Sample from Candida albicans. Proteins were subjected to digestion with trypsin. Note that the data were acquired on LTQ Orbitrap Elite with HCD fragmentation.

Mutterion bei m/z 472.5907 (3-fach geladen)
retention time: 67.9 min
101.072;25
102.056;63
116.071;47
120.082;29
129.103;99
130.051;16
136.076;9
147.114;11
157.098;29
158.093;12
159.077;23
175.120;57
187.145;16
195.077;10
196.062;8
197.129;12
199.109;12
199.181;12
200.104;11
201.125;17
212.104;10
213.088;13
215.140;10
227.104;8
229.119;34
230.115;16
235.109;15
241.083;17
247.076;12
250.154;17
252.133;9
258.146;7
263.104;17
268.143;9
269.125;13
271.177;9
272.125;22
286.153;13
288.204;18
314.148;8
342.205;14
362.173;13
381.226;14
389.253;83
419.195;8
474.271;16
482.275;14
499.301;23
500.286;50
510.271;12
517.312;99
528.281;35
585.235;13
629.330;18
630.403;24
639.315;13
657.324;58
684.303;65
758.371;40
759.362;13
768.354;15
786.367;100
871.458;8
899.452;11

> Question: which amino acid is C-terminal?
Arginine, i.e. R.

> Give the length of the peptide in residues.
Length: 11 residues.

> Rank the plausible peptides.
ERLEEELQTIR (very strong, 99%)

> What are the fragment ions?
101.072: Imm-Q; 102.056: a1; 158.093: y1-NH3; 175.120: y1; 187.145: internal TI-CO; 197.129: internal TI-H2O; 212.104: internal QT-H2O; 215.140: internal TI; 230.115: internal QT; 250.154: y4-H2O++; 268.143: b2-H2O; 269.125: b2-NH3; 271.177: y2-NH3; 286.153: b2; 288.204: y2; 381.226: b3-H2O; 389.253: y3; 499.301: y4-H2O; 500.286: y4-NH3; 510.271: b4-H2O; 517.312: y4; 528.281: b4; 629.330: a5; 630.403: y5; 639.315: b5-H2O; 657.324: b5; 758.371: a6; 768.354: b6-H2O; 786.367: b6; 871.458: y7-NH3; 899.452: b7

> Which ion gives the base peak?
It is b6 at m/z 786.367: the first 6 residues (ERLEEE), charge 1+.

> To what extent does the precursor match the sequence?
Expected m/z 472.5878; deviation +6.1 ppm.

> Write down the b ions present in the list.
b2, b4, b5, b6 and b7.